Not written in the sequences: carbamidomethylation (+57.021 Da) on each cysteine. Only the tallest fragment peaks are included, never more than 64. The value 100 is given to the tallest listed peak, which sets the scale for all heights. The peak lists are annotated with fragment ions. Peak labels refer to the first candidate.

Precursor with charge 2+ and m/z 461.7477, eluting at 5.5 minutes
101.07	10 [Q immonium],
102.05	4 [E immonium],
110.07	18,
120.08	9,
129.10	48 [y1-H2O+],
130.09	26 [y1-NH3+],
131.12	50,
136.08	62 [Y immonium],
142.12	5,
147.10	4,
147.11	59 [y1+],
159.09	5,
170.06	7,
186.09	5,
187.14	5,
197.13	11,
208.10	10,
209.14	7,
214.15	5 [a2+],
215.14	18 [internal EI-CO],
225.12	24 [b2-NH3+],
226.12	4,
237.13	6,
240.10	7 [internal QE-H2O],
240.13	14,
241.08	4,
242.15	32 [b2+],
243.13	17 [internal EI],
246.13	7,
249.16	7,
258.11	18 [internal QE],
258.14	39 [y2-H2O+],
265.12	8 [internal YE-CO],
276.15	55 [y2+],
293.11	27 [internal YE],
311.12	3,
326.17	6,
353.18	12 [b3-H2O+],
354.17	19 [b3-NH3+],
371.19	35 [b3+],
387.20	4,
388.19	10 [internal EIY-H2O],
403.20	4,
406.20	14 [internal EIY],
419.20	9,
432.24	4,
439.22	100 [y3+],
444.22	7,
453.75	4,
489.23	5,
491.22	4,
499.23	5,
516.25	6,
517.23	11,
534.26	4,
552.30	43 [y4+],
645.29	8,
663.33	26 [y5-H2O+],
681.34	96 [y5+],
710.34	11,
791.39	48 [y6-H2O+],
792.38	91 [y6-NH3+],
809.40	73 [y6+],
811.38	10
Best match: IQEIYEK
Assignment confidence: confident
Precursor mass error: +0.1 ppm
Share of listed intensity explained: 78%
Bond coverage: 6 of 6
Precursor neutral mass: 921.481 Da
Residues the ladder does not order: none

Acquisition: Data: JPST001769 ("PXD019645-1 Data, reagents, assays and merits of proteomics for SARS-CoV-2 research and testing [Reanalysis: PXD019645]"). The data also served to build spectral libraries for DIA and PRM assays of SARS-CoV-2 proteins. The digesting enzyme was trypsin. The spectra were recorded on Orbitrap Fusion Lumos.